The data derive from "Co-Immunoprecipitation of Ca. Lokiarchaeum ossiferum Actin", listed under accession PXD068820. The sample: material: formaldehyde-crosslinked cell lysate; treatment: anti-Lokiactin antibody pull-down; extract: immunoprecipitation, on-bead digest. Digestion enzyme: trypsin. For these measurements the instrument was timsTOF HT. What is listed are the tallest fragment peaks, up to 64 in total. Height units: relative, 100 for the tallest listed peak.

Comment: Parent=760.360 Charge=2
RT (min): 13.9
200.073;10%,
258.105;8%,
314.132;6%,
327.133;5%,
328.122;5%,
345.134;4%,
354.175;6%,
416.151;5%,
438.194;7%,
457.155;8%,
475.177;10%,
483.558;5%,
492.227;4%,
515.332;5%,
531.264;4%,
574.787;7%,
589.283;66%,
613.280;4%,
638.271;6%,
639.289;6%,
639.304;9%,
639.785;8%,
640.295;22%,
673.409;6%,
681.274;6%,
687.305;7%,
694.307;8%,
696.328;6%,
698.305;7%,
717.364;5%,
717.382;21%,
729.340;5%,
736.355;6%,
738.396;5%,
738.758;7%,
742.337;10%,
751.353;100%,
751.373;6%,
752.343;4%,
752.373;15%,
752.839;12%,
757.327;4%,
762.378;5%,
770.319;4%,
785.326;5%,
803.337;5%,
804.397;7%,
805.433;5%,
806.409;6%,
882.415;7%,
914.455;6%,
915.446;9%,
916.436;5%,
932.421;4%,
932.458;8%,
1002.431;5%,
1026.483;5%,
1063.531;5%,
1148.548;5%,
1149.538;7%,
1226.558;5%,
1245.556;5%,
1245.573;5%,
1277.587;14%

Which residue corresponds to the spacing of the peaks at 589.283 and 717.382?
The gap comes to 128.099. The residue that fits is lysine (K), residue mass 128.095.

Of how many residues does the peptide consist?
Number of residues: 13.

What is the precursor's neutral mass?
With 1.00728 as the proton mass, (m/z − 1.00728) × 2 = 1518.705 Da.

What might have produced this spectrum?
{"ELESEQSKPSEEK": "firm, 99%"}

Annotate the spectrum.
314.132 [internal PSE]; 492.227 [y4]; 531.264 [y9 2+]; 589.283 [y5]; 639.289 [y11 2+]; 639.785 [y11 2+ isotope]; 687.305 [b12 2+]; 698.305 [b6-H2O]; 717.382 [y6]; 751.353 [parent-H2O 2+]; 785.326 [b7-H2O]; 803.337 [b7]; 804.397 [y7]; 914.455 [y8-H2O]; 915.446 [y8-NH3]; 932.458 [y8]; 1148.548 [y10]; 1226.558 [b11-H2O]; 1277.587 [y11]

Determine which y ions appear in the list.
y4, y5, y6, y7, y8, y9, y10 and y11.